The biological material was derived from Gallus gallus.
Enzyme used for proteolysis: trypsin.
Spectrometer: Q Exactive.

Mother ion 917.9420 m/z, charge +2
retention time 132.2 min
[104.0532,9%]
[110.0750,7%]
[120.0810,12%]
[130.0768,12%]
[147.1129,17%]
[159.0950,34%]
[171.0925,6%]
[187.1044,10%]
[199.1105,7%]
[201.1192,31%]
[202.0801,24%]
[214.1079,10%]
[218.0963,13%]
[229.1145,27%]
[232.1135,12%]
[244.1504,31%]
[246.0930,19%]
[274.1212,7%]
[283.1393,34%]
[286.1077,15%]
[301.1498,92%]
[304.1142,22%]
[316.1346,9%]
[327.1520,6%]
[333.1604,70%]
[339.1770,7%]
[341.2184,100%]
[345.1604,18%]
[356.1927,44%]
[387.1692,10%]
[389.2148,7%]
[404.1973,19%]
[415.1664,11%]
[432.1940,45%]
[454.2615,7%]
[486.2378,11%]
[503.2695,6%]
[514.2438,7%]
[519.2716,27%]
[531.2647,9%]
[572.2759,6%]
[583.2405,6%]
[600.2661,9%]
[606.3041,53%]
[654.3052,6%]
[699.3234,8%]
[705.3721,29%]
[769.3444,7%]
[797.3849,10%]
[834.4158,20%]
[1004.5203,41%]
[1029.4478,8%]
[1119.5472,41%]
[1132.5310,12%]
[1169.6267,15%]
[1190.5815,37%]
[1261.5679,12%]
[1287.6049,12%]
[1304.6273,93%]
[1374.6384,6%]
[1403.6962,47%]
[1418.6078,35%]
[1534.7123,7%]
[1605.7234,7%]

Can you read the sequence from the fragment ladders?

Precursor m/z 917.9420 at 2+ works out to 1833.869 Da neutral mass.

Beginning at water plus a proton (19.018), read the y ions from the C-terminus:
y1 147.1129: +128.0951 = K
y3 519.2716: +372.1587 = maybe W + W
y4 606.3041: +87.0325 = S
y5 705.3721: +99.0680 = V
y6 834.4158: +129.0437 = E
y8 1004.5203: +170.1045 = a gap (could be A + V, or G + L/I, in either order)
y9 1119.5472: +115.0269 = D
y10 1190.5815: +71.0343 = A
y11 1304.6273: +114.0458 = N
y12 1403.6962: +99.0689 = V
Subtracting the last y ion from MH+: 431.18 = a stretch of undetermined residues

b series, read from the N-terminus, starting from a proton (1.007):
b? 301.1498: +300.1425 = a stretch of undetermined residues
b? 432.1940: +131.0442 = M
b? 531.2647: +99.0707 = V

Result: [300.1425]MVNAD[170.1045]EVS[372.1587]K, incomplete where a mass is shown.

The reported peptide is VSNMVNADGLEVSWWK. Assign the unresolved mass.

Gap 300.1425 -> VSN (300.143)
Gap 170.1045 -> GL (170.106)
Gap 372.1587 -> WW (372.159)
The peptide's calculated mass is 1833.872 Da.

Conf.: 0.99
Assigned peaks: imm. M = 104.0532, y1 = 147.1129, int NM-CO = 218.0963, int NM = 246.0930, int SW = 274.1212, b3-H2O = 283.1393, b3 = 301.1498, int NMV = 345.1604, a4 = 404.1973, b4-NH3 = 415.1664, b4 = 432.1940, y3 = 519.2716, b5 = 531.2647, y4 = 606.3041, y5 = 705.3721, y6 = 834.4158, y8 = 1004.5203, y9 = 1119.5472, y10 = 1190.5815, y11-NH3 = 1287.6049, y11 = 1304.6273, y12 = 1403.6962